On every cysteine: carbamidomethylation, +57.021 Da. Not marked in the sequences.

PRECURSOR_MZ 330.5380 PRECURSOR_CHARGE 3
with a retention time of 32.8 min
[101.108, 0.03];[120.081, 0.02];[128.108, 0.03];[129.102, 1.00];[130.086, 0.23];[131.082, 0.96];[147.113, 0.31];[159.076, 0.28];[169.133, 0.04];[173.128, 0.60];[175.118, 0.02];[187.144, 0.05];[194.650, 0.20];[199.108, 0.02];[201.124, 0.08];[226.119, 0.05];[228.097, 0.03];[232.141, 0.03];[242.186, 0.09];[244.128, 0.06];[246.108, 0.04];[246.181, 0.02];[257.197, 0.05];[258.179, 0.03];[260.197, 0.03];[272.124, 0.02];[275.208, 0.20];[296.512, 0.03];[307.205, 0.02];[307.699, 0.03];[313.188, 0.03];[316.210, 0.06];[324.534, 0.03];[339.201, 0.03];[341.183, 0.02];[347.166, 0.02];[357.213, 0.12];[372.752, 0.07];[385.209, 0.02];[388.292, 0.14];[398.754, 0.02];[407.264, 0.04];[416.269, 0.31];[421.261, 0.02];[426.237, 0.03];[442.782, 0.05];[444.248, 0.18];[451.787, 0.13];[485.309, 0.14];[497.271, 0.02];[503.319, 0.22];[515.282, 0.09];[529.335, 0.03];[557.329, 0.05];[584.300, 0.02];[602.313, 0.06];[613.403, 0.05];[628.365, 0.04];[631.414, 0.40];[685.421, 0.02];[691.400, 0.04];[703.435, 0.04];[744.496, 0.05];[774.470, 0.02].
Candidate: SASIKDIKK 99%
Precursor mass error: +0.5 ppm; Share of listed intensity explained: 88%; Protein: DnaJ homolog subfamily B member 11 (DNAJB11, Q9UBS4); Protein's organism: Homo sapiens; Observed mass: 988.592 Da
Interpreted peaks:
101.108  imm. K
129.102  y1-H2O
130.086  y1-NH3
131.082  a2
147.113  y1
159.076  b2
173.128  internal SI-CO
194.650  y3++
201.124  internal SI
228.097  b3-H2O
242.186  internal IK
244.128  internal KD
246.108  b3
257.197  y2-H2O
258.179  y2-NH3
275.208  y2
307.205  y5-H2O++
307.699  y5-NH3++
316.210  y5++
324.534  parent-H2O+++
341.183  b4-H2O
357.213  internal IKD
372.752  y6++
388.292  y3
407.264  y7-H2O++
416.269  y7++
442.782  y8-H2O++
444.248  internal SIKD
451.787  y8++
485.309  y4-H2O
503.319  y4
584.300  b6-H2O
602.313  b6
613.403  y5-H2O
631.414  y5
744.496  y6

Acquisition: Species sampled: Homo sapiens. Conditions of this sample: strain: HCC1937; material: cells; extract: HLA class I bound peptides (immunoprecipitation); method: Q Exactive. Frag. method: HCD.